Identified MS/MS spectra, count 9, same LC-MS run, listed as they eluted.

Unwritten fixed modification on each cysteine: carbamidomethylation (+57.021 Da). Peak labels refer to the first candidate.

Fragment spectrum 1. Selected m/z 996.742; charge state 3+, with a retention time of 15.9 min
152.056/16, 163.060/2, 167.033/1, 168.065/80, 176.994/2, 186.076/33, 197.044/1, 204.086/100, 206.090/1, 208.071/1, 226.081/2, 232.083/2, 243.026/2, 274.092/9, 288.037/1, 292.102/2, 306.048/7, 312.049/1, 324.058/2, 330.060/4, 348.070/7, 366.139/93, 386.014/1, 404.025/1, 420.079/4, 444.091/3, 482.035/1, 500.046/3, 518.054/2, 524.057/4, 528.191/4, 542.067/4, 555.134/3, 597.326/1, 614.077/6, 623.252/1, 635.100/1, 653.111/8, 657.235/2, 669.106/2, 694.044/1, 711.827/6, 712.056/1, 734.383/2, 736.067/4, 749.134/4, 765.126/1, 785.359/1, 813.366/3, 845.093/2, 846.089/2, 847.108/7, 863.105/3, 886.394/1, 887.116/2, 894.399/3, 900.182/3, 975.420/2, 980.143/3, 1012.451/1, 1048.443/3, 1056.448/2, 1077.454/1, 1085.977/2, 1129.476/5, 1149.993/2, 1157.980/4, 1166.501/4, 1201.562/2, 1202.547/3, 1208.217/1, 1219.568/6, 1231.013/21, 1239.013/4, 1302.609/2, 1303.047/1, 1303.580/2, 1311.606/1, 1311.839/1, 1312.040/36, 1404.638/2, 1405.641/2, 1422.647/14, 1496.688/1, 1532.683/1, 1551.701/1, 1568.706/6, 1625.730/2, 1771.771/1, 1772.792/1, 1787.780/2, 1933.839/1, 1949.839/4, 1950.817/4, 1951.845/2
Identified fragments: 597.326 y5, 734.383 y6, 623.252 b5, 226.081 b2-H2O, 1056.448 b9-NH3, 168.065 ox HexNAc-2H2O, 186.076 ox HexNAc-H2O, 204.086 ox HexNAc, 366.139 ox HexHexNAc, 528.191 ox Hex2HexNAc, 711.827 Y1 2+, 813.366 Y2 2+, 886.394 Y2+Fuc 2+, 894.399 Y3 2+, 975.420 Y4 2+, 1219.568 Y0, 1422.647 Y1, 1568.706 Y1+Fuc, 1625.730 Y2, 1771.771 Y2+Fuc, 1787.780 Y3, 1949.839 Y4
Best candidate: ENQNHSYSLK carrying about 1769 Da of N-glycan of unsettled composition, 90%

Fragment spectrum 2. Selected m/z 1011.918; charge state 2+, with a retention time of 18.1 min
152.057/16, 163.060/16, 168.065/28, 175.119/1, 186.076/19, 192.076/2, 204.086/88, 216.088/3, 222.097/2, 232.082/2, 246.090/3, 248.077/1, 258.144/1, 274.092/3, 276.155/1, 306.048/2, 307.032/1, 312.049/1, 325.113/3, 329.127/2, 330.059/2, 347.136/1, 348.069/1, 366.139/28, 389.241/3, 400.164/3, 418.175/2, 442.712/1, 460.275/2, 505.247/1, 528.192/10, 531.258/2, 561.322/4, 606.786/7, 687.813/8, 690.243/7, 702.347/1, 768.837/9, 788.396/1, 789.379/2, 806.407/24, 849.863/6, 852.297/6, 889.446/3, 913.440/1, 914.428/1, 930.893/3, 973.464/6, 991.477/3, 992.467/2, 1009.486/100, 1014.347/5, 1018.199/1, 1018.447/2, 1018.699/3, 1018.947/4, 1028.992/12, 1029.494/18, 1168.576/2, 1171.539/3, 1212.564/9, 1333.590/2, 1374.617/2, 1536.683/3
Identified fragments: 276.155 y2, 389.241 y3, 460.275 y4, 561.322 y5, 246.090 b2, 347.136 b3, 418.175 b4, 531.258 b5, 258.144 y2-H2O, 329.127 b3-H2O, 400.164 b4-H2O, 168.065 ox HexNAc-2H2O, 186.076 ox HexNAc-H2O, 204.086 ox HexNAc, 366.139 ox HexHexNAc, 505.247 Y1 2+, 528.192 ox Hex2HexNAc, 606.786 Y2 2+, 687.813 Y3 2+, 768.837 Y4 2+, 806.407 Y0, 849.863 Y5 2+, 1009.486 Y1, 1212.564 Y2, 1374.617 Y3
Best candidate: N[+1216.4229]MTALEK, 90%

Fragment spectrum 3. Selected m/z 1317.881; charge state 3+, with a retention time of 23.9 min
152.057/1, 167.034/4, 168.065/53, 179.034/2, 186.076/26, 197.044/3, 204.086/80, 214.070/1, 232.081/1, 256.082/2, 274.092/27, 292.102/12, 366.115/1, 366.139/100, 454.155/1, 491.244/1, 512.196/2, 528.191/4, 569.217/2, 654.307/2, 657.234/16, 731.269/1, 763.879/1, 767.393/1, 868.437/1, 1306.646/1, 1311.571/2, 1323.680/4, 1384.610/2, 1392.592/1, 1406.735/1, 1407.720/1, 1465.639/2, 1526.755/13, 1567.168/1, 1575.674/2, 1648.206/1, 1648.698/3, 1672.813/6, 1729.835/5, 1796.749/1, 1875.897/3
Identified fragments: 491.244 y4, 654.307 y5, 767.393 y6, 868.437 y7, 168.065 ox HexNAc-2H2O, 186.076 ox HexNAc-H2O, 204.086 ox HexNAc, 274.092 ox NeuAc-H2O, 292.102 ox NeuAc, 366.139 ox HexHexNAc, 512.196 ox HexHexNAcFuc, 528.191 ox Hex2HexNAc, 657.234 ox HexHexNAcNeuAc, 763.879 Y1 2+, 1323.680 Y0, 1526.755 Y1, 1672.813 Y1+Fuc, 1729.835 Y2, 1875.897 Y2+Fuc
Best candidate: IVN[+2627.9465]ETLYENTK, 90%

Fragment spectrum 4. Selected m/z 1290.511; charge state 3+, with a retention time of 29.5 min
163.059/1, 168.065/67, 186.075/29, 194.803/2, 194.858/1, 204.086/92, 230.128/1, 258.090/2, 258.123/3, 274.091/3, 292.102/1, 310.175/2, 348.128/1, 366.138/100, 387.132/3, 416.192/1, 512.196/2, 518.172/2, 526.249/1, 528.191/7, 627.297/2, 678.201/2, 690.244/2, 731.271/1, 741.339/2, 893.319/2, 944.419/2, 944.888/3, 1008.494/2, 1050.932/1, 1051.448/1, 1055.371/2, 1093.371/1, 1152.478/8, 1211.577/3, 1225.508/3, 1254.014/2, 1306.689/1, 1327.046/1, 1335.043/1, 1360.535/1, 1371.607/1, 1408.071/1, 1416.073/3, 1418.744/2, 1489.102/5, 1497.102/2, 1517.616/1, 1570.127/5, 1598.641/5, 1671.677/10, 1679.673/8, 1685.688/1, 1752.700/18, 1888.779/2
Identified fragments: 310.175 y2, 526.249 y4, 627.297 y5, 741.339 y6, 1008.494 y9, 1685.688 y14, 258.123 b2, 416.192 b4, 1360.535 b12, 230.128 a2, 168.065 ox HexNAc-2H2O, 186.075 ox HexNAc-H2O, 204.086 ox HexNAc, 366.138 ox HexHexNAc, 512.196 ox HexHexNAcFuc, 528.191 ox Hex2HexNAc, 1050.932 Y0 2+, 1152.478 Y1 2+, 1225.508 Y1+Fuc 2+, 1254.014 Y2 2+, 1327.046 Y2+Fuc 2+, 1335.043 Y3 2+, 1416.073 Y4 2+, 1497.102 Y5 2+, 258.090 int PC, 387.132 int PCE, 518.172 int PCEM, 678.201 int PCEMC
Best candidate: AWGTPCEMCPAVNTSEYK with an N-glycan of about 1769 Da, composition not settled, 90%

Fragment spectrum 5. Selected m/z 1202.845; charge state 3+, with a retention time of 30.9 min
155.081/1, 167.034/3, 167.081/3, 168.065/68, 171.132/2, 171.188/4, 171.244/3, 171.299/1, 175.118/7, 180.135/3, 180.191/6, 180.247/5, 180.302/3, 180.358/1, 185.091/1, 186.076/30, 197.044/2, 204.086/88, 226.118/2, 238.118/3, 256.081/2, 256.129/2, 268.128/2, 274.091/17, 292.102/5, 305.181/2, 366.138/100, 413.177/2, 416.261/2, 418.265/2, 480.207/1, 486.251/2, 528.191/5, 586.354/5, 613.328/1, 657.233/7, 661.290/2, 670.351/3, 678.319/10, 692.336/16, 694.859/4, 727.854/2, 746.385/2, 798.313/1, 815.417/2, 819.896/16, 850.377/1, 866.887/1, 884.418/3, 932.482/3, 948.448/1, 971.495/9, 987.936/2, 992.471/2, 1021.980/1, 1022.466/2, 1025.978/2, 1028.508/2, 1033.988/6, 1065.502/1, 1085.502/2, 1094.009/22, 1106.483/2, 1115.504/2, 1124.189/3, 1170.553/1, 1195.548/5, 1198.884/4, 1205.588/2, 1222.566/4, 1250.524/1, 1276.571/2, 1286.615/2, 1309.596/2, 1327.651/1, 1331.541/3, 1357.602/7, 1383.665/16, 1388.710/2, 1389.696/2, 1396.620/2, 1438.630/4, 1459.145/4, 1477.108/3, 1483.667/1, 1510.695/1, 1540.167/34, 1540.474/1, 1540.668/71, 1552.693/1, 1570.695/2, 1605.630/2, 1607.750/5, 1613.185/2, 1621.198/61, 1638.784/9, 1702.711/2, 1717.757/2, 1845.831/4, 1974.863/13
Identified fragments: 175.118 y1, 416.261 y3, 678.319 b6, 1022.466 b9, 661.290 b6-NH3, 168.065 ox HexNAc-2H2O, 186.076 ox HexNAc-H2O, 204.086 ox HexNAc, 366.138 ox HexHexNAc, 528.191 ox Hex2HexNAc, 992.471 Y0 2+, 1094.009 Y1 2+, 1195.548 Y2 2+, 1276.571 Y3 2+, 1357.602 Y4 2+, 1438.630 Y5 2+
Best candidate: RGTFTDCALANMTEQIR, glycosylated (about 1623 Da of glycan, composition uncertain), 90%

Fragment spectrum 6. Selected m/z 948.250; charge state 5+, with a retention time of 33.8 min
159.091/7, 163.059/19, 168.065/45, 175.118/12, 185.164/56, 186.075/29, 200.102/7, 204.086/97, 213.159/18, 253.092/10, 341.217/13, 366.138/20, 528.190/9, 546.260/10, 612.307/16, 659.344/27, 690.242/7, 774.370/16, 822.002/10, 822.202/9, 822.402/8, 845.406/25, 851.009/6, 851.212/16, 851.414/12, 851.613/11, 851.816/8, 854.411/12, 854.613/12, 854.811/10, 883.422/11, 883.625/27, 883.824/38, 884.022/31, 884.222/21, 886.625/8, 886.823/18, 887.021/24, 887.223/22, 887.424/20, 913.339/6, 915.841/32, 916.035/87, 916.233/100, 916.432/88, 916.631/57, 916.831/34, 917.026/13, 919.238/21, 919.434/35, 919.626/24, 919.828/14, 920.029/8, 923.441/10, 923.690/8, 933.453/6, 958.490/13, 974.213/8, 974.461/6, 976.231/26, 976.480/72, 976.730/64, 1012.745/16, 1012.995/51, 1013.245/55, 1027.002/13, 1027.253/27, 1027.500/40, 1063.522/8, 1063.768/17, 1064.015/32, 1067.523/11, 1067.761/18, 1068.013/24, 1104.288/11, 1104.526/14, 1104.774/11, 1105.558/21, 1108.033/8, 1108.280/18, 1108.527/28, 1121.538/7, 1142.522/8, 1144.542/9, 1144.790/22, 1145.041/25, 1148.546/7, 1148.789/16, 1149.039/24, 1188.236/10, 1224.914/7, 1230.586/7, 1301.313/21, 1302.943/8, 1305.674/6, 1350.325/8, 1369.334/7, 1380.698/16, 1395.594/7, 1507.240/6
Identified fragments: 175.118 y1, 546.260 y4, 659.344 y5, 774.370 y6, 845.406 y7, 958.490 y8, 1105.558 y9, 1305.674 y11, 213.159 b2, 341.217 b3, 1027.500 b8, 1142.522 b9, 1063.522 b17-NH3 2+, 185.164 a2, 168.065 ox HexNAc-2H2O, 186.075 ox HexNAc-H2O, 204.086 ox HexNAc, 366.138 ox HexHexNAc, 528.190 ox Hex2HexNAc, 851.009 Y2+Fuc 5+, 886.625 Y4 5+, 976.231 Y1 4+, 1012.745 Y1+Fuc 4+, 1027.002 Y2 4+, 1108.033 Y4 4+, 1148.546 Y5 4+, 1301.313 Y1 3+, 159.091 immonium W, 851.212 Y2+Fuc 5+ isotope, 851.414 Y2+Fuc 5+ 2nd isotope, 851.613 Y2+Fuc 5+ 3rd isotope, 886.823 Y4 5+ isotope, 887.021 Y4 5+ 2nd isotope, 887.223 Y4 5+ 3rd isotope, 976.480 Y1 4+ isotope, 976.730 Y1 4+ 2nd isotope, 1012.995 Y1+Fuc 4+ isotope, 1013.245 Y1+Fuc 4+ 2nd isotope, 1027.253 Y2 4+ isotope, 1108.280 Y4 4+ isotope, 1108.527 Y4 4+ 2nd isotope, 1148.789 Y5 4+ isotope, 1149.039 Y5 4+ 2nd isotope
Best candidate: LVQAEYWHDPIKEDVYRN[+1038.3751]HSIFLADINQER, 90%

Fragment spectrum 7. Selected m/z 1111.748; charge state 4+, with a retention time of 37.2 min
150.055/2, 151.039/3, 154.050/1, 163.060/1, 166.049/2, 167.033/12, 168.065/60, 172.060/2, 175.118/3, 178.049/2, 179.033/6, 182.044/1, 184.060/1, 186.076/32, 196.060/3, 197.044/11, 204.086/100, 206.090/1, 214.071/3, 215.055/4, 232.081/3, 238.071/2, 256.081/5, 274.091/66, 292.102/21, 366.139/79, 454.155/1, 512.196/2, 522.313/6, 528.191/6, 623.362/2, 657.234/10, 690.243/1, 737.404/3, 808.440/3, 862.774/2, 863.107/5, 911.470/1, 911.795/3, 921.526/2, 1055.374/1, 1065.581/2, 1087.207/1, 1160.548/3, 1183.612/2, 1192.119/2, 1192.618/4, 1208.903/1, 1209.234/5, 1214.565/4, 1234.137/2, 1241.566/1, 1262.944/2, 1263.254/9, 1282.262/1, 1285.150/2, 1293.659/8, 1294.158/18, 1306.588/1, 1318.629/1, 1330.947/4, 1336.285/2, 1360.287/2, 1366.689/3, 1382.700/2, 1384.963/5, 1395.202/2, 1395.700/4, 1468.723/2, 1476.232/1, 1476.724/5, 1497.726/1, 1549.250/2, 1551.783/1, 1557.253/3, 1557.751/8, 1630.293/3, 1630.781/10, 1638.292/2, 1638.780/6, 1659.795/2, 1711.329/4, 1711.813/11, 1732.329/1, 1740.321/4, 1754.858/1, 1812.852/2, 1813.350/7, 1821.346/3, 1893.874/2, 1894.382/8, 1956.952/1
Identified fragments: 175.118 y1, 522.313 y4, 623.362 y5, 737.404 y6, 808.440 y7, 921.526 y8, 1065.581 y10, 1551.783 y15, 168.065 ox HexNAc-2H2O, 186.076 ox HexNAc-H2O, 204.086 ox HexNAc, 274.091 ox NeuAc-H2O, 292.102 ox NeuAc, 366.139 ox HexHexNAc, 512.196 ox HexHexNAcFuc, 528.191 ox Hex2HexNAc, 657.234 ox HexHexNAcNeuAc, 862.774 Y1 3+, 1192.119 Y0 2+, 1293.659 Y1 2+, 1366.689 Y1+Fuc 2+, 1395.202 Y2 2+, 1476.232 Y3 2+, 1557.253 Y4 2+, 863.107 Y1 3+ isotope, 1192.618 Y0 2+ isotope, 1294.158 Y1 2+ isotope, 1395.700 Y2 2+ isotope, 1476.724 Y3 2+ isotope, 1557.751 Y4 2+ isotope
Best candidate: LGLSFNSISAVDN[+2059.7349]GSLANTPHLR at M+1, 90%

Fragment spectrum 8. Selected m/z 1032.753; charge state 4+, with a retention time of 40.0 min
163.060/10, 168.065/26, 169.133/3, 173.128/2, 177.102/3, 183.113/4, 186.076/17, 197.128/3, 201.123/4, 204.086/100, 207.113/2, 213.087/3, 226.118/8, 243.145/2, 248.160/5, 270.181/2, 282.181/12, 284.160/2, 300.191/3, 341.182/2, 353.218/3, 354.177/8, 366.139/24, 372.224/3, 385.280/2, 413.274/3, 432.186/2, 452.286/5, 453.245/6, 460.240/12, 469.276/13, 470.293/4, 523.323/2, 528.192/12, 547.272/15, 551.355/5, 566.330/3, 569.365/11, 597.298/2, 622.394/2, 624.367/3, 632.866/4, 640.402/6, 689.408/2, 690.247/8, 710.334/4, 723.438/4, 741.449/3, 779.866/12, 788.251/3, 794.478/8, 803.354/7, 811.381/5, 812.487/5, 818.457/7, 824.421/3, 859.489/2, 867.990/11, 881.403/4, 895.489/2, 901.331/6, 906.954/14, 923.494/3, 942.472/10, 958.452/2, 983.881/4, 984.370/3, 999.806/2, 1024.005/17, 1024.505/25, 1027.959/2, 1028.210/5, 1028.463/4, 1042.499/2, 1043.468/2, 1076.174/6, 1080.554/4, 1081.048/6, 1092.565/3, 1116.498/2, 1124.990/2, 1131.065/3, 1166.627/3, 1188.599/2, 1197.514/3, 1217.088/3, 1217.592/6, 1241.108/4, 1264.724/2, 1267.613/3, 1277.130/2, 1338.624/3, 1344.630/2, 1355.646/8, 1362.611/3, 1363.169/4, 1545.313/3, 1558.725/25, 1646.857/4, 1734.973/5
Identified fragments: 248.160 y2, 460.240 y4, 547.272 y5, 710.334 y6, 811.381 y7, 958.452 y8, 1355.646 y12, 201.123 b2, 300.191 b3, 413.274 b4, 470.293 b5, 569.365 b6, 640.402 b7, 741.449 b8, 812.487 b9, 1264.724 b13, 1734.973 b18, 1338.624 y12-NH3, 1131.065 y21-NH3 2+, 1217.088 y23-NH3 2+, 183.113 b2-H2O, 282.181 b3-H2O, 452.286 b5-H2O, 551.355 b6-H2O, 622.394 b7-H2O, 723.438 b8-H2O, 794.478 b9-H2O, 173.128 a2, 385.280 a4, 168.065 ox HexNAc-2H2O, 186.076 ox HexNAc-H2O, 204.086 ox HexNAc, 366.139 ox HexHexNAc, 528.192 ox Hex2HexNAc, 1545.313 Y0 2+, 1646.857 Y1 2+, 169.133 int VP-CO, 197.128 int VP, 213.087 int PD, 226.118 int PQ, 270.181 int VLG, 284.160 int PVS, 341.182 int ATAP, 353.218 int GVPV, 354.177 int PQQ, 453.245 int PQQV, 469.276 int QQVL, 566.330 int PQQVL, 1217.592 y23-NH3 2+ isotope
Best candidate: VTVLGVATAPQQVLSNGVPVSNFTYSPDTK plus an N-glycan near 1038 Da; its composition is open, 90%

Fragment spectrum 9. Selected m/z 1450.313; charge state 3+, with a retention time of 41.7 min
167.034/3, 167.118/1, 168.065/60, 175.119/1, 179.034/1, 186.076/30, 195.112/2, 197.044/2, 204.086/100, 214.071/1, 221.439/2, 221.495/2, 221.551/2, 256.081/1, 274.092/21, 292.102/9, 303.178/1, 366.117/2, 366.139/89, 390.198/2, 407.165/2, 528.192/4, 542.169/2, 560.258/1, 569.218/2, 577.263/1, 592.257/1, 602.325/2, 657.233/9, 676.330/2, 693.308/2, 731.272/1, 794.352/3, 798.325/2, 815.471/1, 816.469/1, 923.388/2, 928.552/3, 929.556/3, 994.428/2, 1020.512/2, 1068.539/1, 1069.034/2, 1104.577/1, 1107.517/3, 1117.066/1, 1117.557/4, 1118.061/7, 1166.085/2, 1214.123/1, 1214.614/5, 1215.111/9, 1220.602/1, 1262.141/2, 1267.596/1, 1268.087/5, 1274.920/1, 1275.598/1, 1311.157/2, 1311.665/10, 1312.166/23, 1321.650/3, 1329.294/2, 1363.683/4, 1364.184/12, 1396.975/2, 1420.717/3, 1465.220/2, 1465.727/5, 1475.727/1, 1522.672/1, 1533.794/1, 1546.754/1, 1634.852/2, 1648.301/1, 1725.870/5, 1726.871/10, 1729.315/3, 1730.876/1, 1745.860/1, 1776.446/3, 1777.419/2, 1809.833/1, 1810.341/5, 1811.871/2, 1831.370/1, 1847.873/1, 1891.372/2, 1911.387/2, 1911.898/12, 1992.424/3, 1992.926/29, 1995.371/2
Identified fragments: 390.198 y3, 592.257 y5, 693.308 y6, 794.352 y7, 923.388 y8, 994.428 y9, 1107.517 y10, 1220.602 y11, 1321.650 y12, 1420.717 y13, 1533.794 y14, 1634.852 y15, 577.263 b5, 676.330 b6, 168.065 ox HexNAc-2H2O, 186.076 ox HexNAc-H2O, 204.086 ox HexNAc, 366.139 ox HexHexNAc, 528.192 ox Hex2HexNAc, 1262.141 Y0 2+, 1363.683 Y1 2+, 1465.220 Y2 2+, 1364.184 Y1 2+ isotope, 1465.727 Y2 2+ isotope
Best candidate: ADDKFVNVTIVTILAETTSDNEK carrying about 1826 Da of N-glycan of unsettled composition, 90%

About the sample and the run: The protease here was trypsin. Fragmentation technique: HCD.